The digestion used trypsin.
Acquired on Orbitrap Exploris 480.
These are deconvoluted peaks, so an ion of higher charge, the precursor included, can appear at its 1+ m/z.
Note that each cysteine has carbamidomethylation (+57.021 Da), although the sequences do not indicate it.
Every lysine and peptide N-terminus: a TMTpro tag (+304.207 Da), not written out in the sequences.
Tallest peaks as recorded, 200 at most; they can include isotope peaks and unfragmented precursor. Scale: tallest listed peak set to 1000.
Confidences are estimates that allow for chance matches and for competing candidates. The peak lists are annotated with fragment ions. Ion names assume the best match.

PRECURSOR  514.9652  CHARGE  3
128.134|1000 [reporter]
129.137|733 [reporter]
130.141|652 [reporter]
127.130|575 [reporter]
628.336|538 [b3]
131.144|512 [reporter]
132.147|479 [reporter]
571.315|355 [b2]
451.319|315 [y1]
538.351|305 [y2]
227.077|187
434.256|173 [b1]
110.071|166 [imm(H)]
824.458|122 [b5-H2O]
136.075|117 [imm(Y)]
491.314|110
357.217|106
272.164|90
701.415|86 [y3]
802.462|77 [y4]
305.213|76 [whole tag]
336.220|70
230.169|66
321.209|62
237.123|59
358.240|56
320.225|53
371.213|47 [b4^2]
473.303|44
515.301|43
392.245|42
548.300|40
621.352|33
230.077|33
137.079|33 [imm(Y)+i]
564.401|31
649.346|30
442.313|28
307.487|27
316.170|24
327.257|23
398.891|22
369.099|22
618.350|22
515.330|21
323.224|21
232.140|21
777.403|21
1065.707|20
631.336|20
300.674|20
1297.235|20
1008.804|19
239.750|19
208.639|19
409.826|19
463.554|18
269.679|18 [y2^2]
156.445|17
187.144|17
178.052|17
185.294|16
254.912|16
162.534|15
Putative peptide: EHGLTYSK (0.99)
Formula: C57[13C]14H113N13[15N]4O20
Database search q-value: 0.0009
Order not shown by the fragments: none